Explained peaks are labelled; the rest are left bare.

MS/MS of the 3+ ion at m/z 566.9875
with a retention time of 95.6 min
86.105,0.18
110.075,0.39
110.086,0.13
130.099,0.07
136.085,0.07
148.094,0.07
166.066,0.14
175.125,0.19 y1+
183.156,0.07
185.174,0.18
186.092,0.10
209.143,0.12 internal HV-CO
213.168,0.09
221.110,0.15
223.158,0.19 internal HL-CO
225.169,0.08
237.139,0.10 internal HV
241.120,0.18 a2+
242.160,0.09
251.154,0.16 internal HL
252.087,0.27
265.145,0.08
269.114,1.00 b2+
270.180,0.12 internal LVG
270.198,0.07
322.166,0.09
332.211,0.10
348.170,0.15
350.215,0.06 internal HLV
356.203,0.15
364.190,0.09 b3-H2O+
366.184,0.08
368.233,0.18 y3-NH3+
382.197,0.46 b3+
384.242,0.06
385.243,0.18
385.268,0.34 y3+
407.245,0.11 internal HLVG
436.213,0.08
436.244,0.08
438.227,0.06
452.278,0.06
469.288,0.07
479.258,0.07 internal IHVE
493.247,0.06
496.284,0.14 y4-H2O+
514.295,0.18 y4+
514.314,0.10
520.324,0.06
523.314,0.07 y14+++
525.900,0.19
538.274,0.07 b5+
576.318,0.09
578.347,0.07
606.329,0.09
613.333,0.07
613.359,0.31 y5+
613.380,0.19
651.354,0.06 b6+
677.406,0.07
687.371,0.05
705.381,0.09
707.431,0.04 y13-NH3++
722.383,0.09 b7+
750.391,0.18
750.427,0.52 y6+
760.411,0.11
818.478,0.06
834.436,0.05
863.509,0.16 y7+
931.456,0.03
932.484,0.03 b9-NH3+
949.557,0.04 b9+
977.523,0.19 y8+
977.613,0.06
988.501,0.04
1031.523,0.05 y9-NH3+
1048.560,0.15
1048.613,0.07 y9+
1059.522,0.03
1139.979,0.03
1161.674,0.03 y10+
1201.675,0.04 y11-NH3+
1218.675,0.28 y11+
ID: MHLVGLANIHVEPLR
Estimated confidence: 0.99
Close rivals: n/a
Elemental formula: C76H127N23O19S
Calculated monoisotopic mass: 1697.9399 Da
Error: +0.4 ppm
Matched intensity: 52%
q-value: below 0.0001

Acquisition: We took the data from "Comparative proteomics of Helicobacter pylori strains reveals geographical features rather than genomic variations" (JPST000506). Experimental condition: organism: Helicobacter pylori. Proteins were digested with trypsin.